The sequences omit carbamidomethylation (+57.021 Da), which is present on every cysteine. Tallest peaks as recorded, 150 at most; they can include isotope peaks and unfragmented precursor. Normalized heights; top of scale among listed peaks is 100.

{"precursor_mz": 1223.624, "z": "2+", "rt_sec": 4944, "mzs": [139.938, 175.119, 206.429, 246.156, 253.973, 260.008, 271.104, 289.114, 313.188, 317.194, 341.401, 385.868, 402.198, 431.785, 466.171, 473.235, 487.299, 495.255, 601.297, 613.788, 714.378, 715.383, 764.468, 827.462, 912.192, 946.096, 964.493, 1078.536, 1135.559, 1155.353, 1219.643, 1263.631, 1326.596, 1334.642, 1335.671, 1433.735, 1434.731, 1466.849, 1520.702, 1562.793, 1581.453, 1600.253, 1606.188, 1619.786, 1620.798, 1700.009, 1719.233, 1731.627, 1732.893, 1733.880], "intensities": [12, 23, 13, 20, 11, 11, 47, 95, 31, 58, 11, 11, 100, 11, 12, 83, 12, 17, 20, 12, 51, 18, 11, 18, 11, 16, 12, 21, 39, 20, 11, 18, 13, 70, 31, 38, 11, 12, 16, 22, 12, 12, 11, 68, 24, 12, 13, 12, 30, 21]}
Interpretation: [Carbamyl]-SSAIAQLLGEVAQGNENYAGIAAR (99%)
Elemental formula: C103H168N32O37
Share of listed intensity explained: 71%
Source protein: Talin-1 (TLN1, Q9Y490)
Peaks accounted for:
mz,ion
175.119,y1
246.156,y2
271.104,b3-H2O
289.114,b3
313.188,internal-IAQ
317.194,y3
402.198,b4
473.235,b5
487.299,y5
601.297,b6
714.378,b7
715.383,b7 13C
827.462,b8
964.493,y9
1078.536,y10
1135.559,y11
1263.631,y12
1334.642,y13
1433.735,y14
1434.731,y14 13C
1619.786,y16
1620.798,y16 13C
1732.893,y17

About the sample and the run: The sample under study is from Homo sapiens. Sample conditions: clinical group: histologically normal; time: adult; material: monocytes; extract: basic reversed-phase peptide fractionation; method: basic reversed-phase fractionation, LTQ Orbitrap Elite; fraction: 03. Ions fragmented via HCD.